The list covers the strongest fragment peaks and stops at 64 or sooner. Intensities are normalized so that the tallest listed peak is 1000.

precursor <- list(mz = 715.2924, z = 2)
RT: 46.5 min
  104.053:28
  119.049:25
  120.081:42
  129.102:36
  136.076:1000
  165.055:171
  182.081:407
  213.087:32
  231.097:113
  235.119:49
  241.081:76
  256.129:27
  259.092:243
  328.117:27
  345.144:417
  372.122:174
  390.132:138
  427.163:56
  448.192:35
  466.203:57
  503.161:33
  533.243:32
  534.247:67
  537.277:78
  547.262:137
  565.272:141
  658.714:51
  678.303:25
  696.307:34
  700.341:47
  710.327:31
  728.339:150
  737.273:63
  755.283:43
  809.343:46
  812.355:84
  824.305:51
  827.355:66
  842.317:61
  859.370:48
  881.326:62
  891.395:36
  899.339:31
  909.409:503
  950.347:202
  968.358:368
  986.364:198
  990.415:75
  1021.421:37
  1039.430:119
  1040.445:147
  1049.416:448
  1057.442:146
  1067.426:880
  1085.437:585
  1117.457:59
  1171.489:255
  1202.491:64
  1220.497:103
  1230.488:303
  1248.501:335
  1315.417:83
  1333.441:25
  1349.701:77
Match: EEMMPHSGSVYY (confident)
Mods: none
Calculated monoisotopic mass: 1428.5690 Da
Precursor error: +0.9 ppm
Bond coverage: 10 of 11
Species: Homo sapiens
Precursor neutral mass: 1428.570 Da
Order not shown by the fragments: none
Annotated peaks: 182.081 -> y(1), 345.144 -> y(2), 812.355 -> y(7), 909.409 -> y(8), 1040.445 -> y(9), 1171.489 -> y(10), 259.092 -> b(2), 390.132 -> b(3), 755.283 -> b(6), 842.317 -> b(7), 899.339 -> b(8), 986.364 -> b(9), 1085.437 -> b(10), 1248.501 -> b(11), 891.395 -> y(8)-H2O, 241.081 -> b(2)-H2O, 372.122 -> b(3)-H2O, 503.161 -> b(4)-H2O, 737.273 -> b(6)-H2O, 824.305 -> b(7)-H2O, 881.326 -> b(8)-H2O, 968.358 -> b(9)-H2O, 1067.426 -> b(10)-H2O, 1230.488 -> b(11)-H2O, 231.097 -> a(2), 1057.442 -> a(10), 1220.497 -> a(11), 235.119 -> int PH, 466.203 -> int PHSGS, 565.272 -> int PHSGSV, 104.053 -> imm M, 136.076 -> imm Y

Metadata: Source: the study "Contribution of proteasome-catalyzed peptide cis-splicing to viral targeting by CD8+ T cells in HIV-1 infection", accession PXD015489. Biological source: Homo sapiens. Experimental condition: strain: C8166; material: T cell line cells; treatment: uninfected; extract: HLA class I-bound peptides (W6/32 immunoprecipitation). The peptides were analyzed without enzymatic digestion. Recorded on Orbitrap Fusion Lumos.